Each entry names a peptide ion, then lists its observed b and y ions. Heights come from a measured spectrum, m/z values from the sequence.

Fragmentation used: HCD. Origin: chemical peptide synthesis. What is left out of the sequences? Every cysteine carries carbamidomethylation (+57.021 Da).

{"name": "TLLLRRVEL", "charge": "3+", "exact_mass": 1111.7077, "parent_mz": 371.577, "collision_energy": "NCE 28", "x": [132.102, 215.139, 261.145, 336.711, 377.258, 393.253, 426.793, 449.795, 491.314, 506.337, 516.314, 672.415], "relInt": [1, 3, 1, 2, 1, 32, 1, 100, 1, 50, 1, 1], "ann": ["y1", "b2", "y2", "y5 2+", "b6 2+", "y6 2+", "b7 2+", "y7 2+", "b8 2+", "y8 2+", "y4", "y5"]}

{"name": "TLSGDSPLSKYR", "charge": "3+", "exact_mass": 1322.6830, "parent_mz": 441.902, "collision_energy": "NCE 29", "x": [175.119, 215.139, 302.171, 333.700, 338.182, 359.193, 382.227, 425.743, 466.277, 483.256, 511.767, 553.309, 555.283, 611.825, 666.393, 763.446, 850.478, 965.505], "relInt": [4, 16, 1, 1, 3, 1, 14, 21, 2, 6, 13, 10, 100, 4, 4, 16, 3, 1], "ann": ["y1", "b2", "b3", "y5 2+", "y2", "b4", "y6 2+", "y7 2+", "y3", "y8 2+", "y9 2+", "y4", "y10 2+", "y11 2+", "y5", "y6", "y7", "y8"]}

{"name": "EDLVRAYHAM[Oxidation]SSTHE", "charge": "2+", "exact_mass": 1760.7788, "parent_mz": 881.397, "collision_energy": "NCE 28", "x": [148.060, 285.119, 358.161, 386.167, 473.199, 528.267, 560.231, 601.785, 613.330, 645.301, 684.367, 688.817, 707.266, 739.341, 759.362, 778.304, 807.870, 816.875, 847.431, 915.362, 984.490, 1055.527, 1078.426, 1149.463, 1202.562, 1376.626, 1477.674], "relInt": [9, 100, 7, 28, 17, 7, 27, 7, 11, 5, 9, 6, 9, 13, 90, 21, 99, 65, 36, 25, 40, 25, 8, 8, 7, 12, 17], "ann": ["y1", "y2", "b3", "y3", "y4", "b9 2+", "y5", "b10 2+", "b5", "b11 2+", "b6", "b12 2+", "y6", "b13 2+", "y13 2+", "y7", "b14 2+", "y14 2+", "b7", "y8", "b8", "b9", "y9", "y10", "b10", "b12", "b13"]}

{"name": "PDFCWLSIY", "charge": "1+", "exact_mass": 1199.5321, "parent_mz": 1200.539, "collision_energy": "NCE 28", "x": [213.087, 295.165, 360.155, 382.197, 495.281, 520.186, 681.361, 706.265, 819.349, 841.391, 906.381, 988.460, 1019.466], "relInt": [14, 1, 30, 1, 1, 88, 4, 100, 88, 1, 55, 1, 12], "ann": ["b2", "y2", "b3", "y3", "y4", "b4", "y5", "b5", "b6", "y6", "b7", "y7", "b8"]}

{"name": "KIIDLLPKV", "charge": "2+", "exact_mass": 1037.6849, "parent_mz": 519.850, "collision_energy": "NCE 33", "x": [118.086, 242.186, 246.181, 343.234, 355.270, 456.318, 470.297, 569.402, 583.381, 684.429, 696.465, 793.518, 797.513, 910.597, 921.613], "relInt": [7, 12, 20, 100, 8, 7, 14, 10, 19, 12, 36, 4, 36, 13, 2], "ann": ["y1", "b2", "y2", "y3", "b3", "y4", "b4", "y5", "b5", "y6", "b6", "b7", "y7", "y8", "b8"]}

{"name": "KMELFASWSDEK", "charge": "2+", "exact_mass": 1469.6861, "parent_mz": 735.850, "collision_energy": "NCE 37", "x": [147.113, 260.143, 276.155, 389.185, 391.182, 478.214, 664.294, 751.326, 822.363, 969.431, 1082.515, 1211.558, 1342.598], "relInt": [100, 23, 75, 37, 26, 73, 61, 71, 55, 40, 28, 28, 19], "ann": ["y1", "b2", "y2", "b3", "y3", "y4", "y5", "y6", "y7", "y8", "y9", "y10", "y11"]}

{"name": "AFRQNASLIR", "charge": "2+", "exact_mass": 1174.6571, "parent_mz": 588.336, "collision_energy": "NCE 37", "x": [175.119, 219.113, 288.203, 309.161, 344.680, 375.214, 388.196, 401.287, 479.283, 488.319, 503.272, 552.817, 559.356, 617.315, 673.399, 688.353, 775.385, 801.458, 888.469, 1001.553], "relInt": [100, 14, 7, 2, 3, 17, 4, 4, 8, 13, 2, 2, 17, 6, 27, 8, 30, 41, 42, 11], "ann": ["y1", "b2", "y2", "b5 2+", "b6 2+", "b3", "b7 2+", "y3", "y8 2+", "y4", "b4", "y9 2+", "y5", "b5", "y6", "b6", "b7", "y7", "b8", "b9"]}

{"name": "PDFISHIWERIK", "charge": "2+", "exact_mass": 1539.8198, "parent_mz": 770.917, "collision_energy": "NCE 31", "x": [147.113, 213.087, 260.197, 360.155, 416.298, 473.239, 491.285, 534.801, 545.341, 560.271, 591.343, 641.322, 664.877, 697.330, 697.864, 722.391, 731.420, 810.414, 844.504, 981.563, 996.494, 1068.595, 1125.536, 1181.679, 1281.637, 1328.747, 1394.722, 1443.774], "relInt": [7, 65, 5, 100, 21, 15, 8, 15, 17, 11, 10, 25, 59, 30, 14, 21, 80, 22, 43, 43, 4, 79, 4, 15, 3, 7, 1, 4], "ann": ["y1", "b2", "y2", "b3", "y3", "b4", "y7 2+", "y8 2+", "y4", "b5", "y9 2+", "b10 2+", "y10 2+", "b6", "b11 2+", "y11 2+", "y5", "b7", "y6", "y7", "b8", "y8", "b9", "y9", "b10", "y10", "b11", "y11"]}

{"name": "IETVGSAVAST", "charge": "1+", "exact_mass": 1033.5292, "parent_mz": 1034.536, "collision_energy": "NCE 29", "x": [207.098, 243.134, 278.135, 344.182, 377.203, 443.250, 448.240, 500.271, 535.272, 587.304, 592.294, 658.341, 691.362, 757.409, 792.410, 828.446, 915.478], "relInt": [8, 39, 8, 60, 7, 23, 5, 21, 2, 20, 14, 100, 10, 49, 17, 24, 5], "ann": ["y2", "b2", "y3", "b3", "y4", "b4", "y5", "b5", "y6", "b6", "y7", "b7", "y8", "b8", "y9", "b9", "b10"]}